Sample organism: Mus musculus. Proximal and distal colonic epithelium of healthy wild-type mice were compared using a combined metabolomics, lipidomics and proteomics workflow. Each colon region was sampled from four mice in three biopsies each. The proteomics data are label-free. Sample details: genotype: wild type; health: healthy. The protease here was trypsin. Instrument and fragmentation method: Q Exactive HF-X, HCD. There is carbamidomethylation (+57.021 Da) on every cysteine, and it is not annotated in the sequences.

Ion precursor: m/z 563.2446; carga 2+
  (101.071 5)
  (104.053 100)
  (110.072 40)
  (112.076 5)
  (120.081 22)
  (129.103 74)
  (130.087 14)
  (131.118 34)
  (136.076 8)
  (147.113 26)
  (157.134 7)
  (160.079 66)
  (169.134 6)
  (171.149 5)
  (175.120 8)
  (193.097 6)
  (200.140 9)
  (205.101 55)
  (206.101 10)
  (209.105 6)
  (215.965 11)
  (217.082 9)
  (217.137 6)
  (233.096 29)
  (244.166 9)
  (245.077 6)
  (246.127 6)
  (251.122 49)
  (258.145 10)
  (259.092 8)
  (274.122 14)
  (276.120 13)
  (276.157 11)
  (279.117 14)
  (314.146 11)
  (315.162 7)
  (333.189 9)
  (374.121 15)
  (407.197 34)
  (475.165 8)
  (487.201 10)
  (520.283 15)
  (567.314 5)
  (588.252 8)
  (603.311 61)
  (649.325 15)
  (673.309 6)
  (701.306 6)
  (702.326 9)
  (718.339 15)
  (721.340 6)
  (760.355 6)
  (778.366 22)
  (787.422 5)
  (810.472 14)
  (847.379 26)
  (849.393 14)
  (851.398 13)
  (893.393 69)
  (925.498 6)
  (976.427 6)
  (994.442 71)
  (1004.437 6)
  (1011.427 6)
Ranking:
- MTDEEIMEK (0.99)
Elemental formula: C45H76N10O19S2
Calculated mass: 1124.4730 Da
Error: +1.5 ppm
Intensity explained: 50%
Cleavages seen: 8 of 8
From protein: Serine/threonine-protein kinase PAK 2 (Pak2, Q8CIN4)
Neutral mass: 1124.475 Da
Assigned peaks:
  (101.071 5) "?"
  (104.053 100) "immonium M"
  (110.072 40) "?"
  (112.076 5) "?"
  (120.081 22) "?"
  (129.103 74) "y1-H2O"
  (130.087 14) "y1-NH3"
  (131.118 34) "?"
  (136.076 8) "?"
  (147.113 26) "y1"
  (157.134 7) "?"
  (160.079 66) "?"
  (169.134 6) "?"
  (171.149 5) "?"
  (175.120 8) "?"
  (193.097 6) "?"
  (200.140 9) "?"
  (205.101 55) "a2"
  (206.101 10) "?"
  (209.105 6) "?"
  (215.965 11) "?"
  (217.082 9) "int. TD"
  (217.137 6) "?"
  (233.096 29) "b2"
  (244.166 9) "?"
  (245.077 6) "int. DE"
  (246.127 6) "?"
  (251.122 49) "?"
  (258.145 10) "y2-H2O"
  (259.092 8) "int. EE"
  (274.122 14) "?"
  (276.120 13) "?"
  (276.157 11) "y2"
  (279.117 14) "?"
  (314.146 11) "?"
  (315.162 7) "?"
  (333.189 9) "?"
  (374.121 15) "int. DEE"
  (407.197 34) "y3"
  (475.165 8) "int. TDEE"
  (487.201 10) "?"
  (520.283 15) "y4"
  (567.314 5) "?"
  (588.252 8) "?"
  (603.311 61) "?"
  (649.325 15) "y5"
  (673.309 6) "?"
  (701.306 6) "?"
  (702.326 9) "?"
  (718.339 15) "?"
  (721.340 6) "?"
  (760.355 6) "y6-H2O"
  (778.366 22) "y6"
  (787.422 5) "?"
  (810.472 14) "?"
  (847.379 26) "?"
  (849.393 14) "?"
  (851.398 13) "?"
  (893.393 69) "y7"
  (925.498 6) "?"
  (976.427 6) "y8-H2O"
  (994.442 71) "y8"
  (1004.437 6) "?"
  (1011.427 6) "?"